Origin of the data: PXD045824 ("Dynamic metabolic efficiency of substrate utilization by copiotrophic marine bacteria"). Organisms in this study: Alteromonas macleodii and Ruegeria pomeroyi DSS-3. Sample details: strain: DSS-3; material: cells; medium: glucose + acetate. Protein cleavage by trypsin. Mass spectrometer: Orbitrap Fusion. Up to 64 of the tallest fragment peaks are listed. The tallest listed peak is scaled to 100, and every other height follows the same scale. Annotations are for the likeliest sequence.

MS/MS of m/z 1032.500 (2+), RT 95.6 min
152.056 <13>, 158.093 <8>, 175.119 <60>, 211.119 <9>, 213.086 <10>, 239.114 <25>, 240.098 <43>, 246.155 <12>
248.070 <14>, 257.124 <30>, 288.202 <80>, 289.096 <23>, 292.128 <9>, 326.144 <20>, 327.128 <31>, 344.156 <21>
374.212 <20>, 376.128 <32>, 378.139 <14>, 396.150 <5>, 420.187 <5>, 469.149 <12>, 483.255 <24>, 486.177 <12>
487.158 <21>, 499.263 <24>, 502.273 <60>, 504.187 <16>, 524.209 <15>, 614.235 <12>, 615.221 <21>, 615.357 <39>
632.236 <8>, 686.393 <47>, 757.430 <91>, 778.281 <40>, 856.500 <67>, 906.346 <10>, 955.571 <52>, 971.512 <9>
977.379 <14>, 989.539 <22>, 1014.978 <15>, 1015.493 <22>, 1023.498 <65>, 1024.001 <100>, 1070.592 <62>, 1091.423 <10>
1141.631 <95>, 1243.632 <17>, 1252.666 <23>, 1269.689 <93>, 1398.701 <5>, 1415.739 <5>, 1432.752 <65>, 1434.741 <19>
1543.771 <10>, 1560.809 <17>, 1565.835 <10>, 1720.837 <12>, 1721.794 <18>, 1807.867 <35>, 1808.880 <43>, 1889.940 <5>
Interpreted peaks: 175.119 y1 +R, 246.155 y2 +A, 374.212 y3 +Q, 502.273 y4 +Q, 615.357 y5 +I, 686.393 y6 +A, 757.430 y7 +A, 856.500 y8 +V, 955.571 y9 +V, 1070.592 y10 +D, 1141.631 y11 +A, 1269.689 y12 +Q, 1432.752 y13 +Y, 1560.809 y14 +Q, 1720.837 y15 +C[Carbamidomethyl], 1807.867 y16 +S, 257.124 b2 +QQ, 344.156 b3 +S, 504.187 b4 +C[Carbamidomethyl], 158.093 y1-NH3, 1252.666 y12-NH3, 1543.771 y14-NH3, 239.114 b2-H2O, 240.098 b2-NH3, 326.144 b3-H2O, 327.128 b3-NH3, 486.177 b4-H2O, 487.158 b4-NH3, 614.235 b5-H2O, 615.221 b5-NH3, 778.281 b6-NH3, 906.346 b7-NH3, 977.379 b8-NH3, 1091.423 b9-H2O, 1023.498 parent-H2O++, 248.070 int. SC[Carbamidomethyl], 289.096 int. C[Carbamidomethyl]Q, 292.128 int. QY, 376.128 int. QSC[Carbamidomethyl], 420.187 int. QYQ, 1024.001 parent-H2O++ isotope, 1808.880 y16 isotope
Match: QQSC[Carbamidomethyl]QYQADVVAAIQQAR
Conf.: almost certain, 99%
PTMs: carbamidomethylation on C4 | Molecular formula: C85H138N28O30S | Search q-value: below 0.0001 | Protein's organism: Ruegeria pomeroyi | Neutral mass: 2062.985 Da